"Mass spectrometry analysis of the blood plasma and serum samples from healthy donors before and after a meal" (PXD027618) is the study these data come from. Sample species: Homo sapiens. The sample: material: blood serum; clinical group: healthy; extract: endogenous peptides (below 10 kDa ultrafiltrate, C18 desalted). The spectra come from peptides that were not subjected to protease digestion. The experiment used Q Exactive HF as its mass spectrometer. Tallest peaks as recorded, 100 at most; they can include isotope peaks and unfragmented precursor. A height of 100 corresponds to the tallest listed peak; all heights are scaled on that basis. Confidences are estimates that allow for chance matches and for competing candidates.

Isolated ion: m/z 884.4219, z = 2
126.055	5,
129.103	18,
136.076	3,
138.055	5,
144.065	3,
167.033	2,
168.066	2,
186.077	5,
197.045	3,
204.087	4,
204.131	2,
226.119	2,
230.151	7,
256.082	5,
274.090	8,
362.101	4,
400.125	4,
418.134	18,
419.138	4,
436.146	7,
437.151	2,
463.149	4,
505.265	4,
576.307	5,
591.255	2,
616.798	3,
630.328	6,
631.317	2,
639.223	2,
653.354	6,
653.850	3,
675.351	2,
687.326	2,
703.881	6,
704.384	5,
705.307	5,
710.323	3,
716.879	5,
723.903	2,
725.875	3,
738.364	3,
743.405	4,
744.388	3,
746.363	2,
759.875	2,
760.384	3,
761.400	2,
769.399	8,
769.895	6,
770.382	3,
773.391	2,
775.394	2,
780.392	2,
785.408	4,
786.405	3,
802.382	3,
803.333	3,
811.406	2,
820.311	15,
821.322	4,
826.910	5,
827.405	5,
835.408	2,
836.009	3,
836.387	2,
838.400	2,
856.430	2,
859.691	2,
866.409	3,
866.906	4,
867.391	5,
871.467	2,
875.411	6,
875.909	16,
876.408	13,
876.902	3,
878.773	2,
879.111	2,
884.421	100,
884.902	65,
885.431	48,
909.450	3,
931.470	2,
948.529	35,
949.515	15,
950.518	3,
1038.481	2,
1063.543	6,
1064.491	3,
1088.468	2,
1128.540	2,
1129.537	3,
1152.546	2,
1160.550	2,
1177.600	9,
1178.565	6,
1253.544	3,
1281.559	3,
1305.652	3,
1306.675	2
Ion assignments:
- b3, 362.101
- b4, 463.149
- y5, 505.265
- y6, 576.307
- b5, 591.255
- y12^2, 653.354
- y12^2 M+1, 653.850
- y13^2, 703.881
- y13^2 M+1, 704.384
- b13^2, 759.875
- y14-H2O^2, 760.384
- y14^2, 769.399
- y14^2 M+1, 769.895
- b7, 820.311
- b7 M+1, 821.322
- y15^2, 826.910
- y15^2 M+1, 827.405
- b15-NH3^2, 838.400
- prec-H2O^2, 875.411
- prec-NH3^2, 875.909
- prec-NH3^2 M+1, 876.408
- prec-NH3^2 M+2, 876.902
- prec^2, 884.421
- y9, 948.529
- y10, 1063.543
- y11-NH3, 1160.550
- y11, 1177.600
Peptide: DDMTKNDPFKARVSSG
Probability correct: 99%
Modified residues: none
Chemical formula: C73H118N22O27S
Calculated monoisotopic mass: 1766.8257 Da
Intensity explained: 43%
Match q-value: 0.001